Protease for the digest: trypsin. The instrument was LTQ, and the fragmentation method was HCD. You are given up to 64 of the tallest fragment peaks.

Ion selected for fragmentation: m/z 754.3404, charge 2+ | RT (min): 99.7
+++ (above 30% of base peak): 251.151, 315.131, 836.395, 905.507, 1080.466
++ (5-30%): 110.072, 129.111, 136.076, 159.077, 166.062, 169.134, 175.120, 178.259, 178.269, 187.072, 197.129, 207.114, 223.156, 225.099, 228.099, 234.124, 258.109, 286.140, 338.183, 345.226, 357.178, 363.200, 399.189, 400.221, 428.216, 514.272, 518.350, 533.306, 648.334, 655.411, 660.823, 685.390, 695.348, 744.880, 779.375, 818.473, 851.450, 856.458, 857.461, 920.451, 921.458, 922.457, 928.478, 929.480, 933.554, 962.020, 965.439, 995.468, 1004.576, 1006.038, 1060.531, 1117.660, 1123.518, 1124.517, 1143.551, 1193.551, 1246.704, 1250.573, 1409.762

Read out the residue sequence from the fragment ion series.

The neutral mass of the precursor (m/z 754.3404, 2+) is 1506.666 Da.

The y series goes from the C-terminus, and its starting value is water plus a proton (19.018):
y1 175.120: +156.102 = R
y3 363.200: +188.080 = a gap (could be G + M, or S + T, in either order)
y5 533.306: +170.106 = a gap (could be A + V, or G + L/I, in either order)
y6 648.334: +115.028 = D
y7 779.375: +131.041 = M
y8 836.395: +57.020 = G
y9 965.439: +129.044 = E
y10 1080.466: +115.027 = D
y11 1193.551: +113.085 = L/I
y12 1250.573: +57.022 = G
The gap from the last y ion to the whole peptide (MH+) is 257.10, which corresponds to a gap (could be A + W, or C(+57.02) + P, or E + Q, in either order)

b series from the N-terminal end, starting value H+ (1.007):
b ion 187.072: +186.065 = a gap (could be W, or A + D, or E + G, in either order)
b ion 258.109: +71.037 = A
b ion 315.131: +57.022 = G
b ion 428.216: +113.085 = L/I

These steps get as far as {186.065}AGLDEGMD{170.106}{188.080}R, leaving the gaps open. Read L as L or I.

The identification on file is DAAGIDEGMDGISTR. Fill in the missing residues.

186.065 Da is DA, whose residues add up to 186.064.
170.106 Da is GI, whose residues add up to 170.106.
188.080 Da is ST, whose residues add up to 188.080.
The peptide's calculated mass is 1506.662 Da.

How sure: 0.99
Marked peaks: 175.120 y1, 363.200 y3, 533.306 y5, 648.334 y6, 779.375 y7, 836.395 y8, 965.439 y9, 1080.466 y10, 1193.551 y11, 1250.573 y12, 187.072 b2, 258.109 b3, 315.131 b4, 428.216 b5, 159.077 a2, 400.221 a5, 286.140 GID internal, 357.178 AGID internal